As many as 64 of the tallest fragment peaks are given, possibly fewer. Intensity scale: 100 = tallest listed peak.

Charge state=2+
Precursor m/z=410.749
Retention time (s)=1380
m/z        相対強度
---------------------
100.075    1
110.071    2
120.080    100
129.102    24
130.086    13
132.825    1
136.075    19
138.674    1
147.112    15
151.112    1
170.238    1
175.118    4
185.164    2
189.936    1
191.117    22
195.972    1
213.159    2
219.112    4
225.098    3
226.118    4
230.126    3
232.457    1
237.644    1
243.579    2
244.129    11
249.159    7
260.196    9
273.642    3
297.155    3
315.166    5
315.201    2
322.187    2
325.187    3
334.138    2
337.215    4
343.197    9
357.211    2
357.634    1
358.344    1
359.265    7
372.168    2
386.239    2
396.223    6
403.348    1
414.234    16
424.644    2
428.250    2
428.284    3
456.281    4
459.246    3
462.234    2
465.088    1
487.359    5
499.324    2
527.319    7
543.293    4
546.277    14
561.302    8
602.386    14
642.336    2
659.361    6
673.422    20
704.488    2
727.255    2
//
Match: FADKVIK
P(correct): 0.99
Modified residues: none; Elemental formula: C39H65N9O10; Monoisotopic mass: 819.4854 Da; Explained intensity: 70%; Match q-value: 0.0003; Source protein: Sulfite reductase (Ferredoxin) (Fjoh_1504, A5FJT6); Measured neutral mass: 819.483 Da; Residues whose order the peaks leave open: none
Interpreted peaks: 147.112 -> y1, 260.196 -> y2, 359.265 -> y3, 487.359 -> y4, 602.386 -> y5, 673.422 -> y6, 337.215 -> y6++, 219.112 -> b2, 334.138 -> b3, 462.234 -> b4, 561.302 -> b5, 129.102 -> y1-H2O, 130.086 -> y1-NH3, 543.293 -> b5-H2O, 191.117 -> a2, 185.164 -> int VI-CO, 213.159 -> int VI, 244.129 -> int DK, 315.166 -> int ADK, 343.197 -> int DKV, 414.234 -> int ADKV, 456.281 -> int DKVI, 120.080 -> imm F

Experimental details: Sample from Flavobacterium johnsoniae UW101. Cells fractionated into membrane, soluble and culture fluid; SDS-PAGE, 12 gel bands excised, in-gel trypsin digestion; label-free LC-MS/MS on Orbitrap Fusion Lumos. Experimental condition: strain: UW101; extract: SDS-PAGE gel bands, trypsin digest. The protease used was trypsin. Spectra from Orbitrap Fusion Lumos.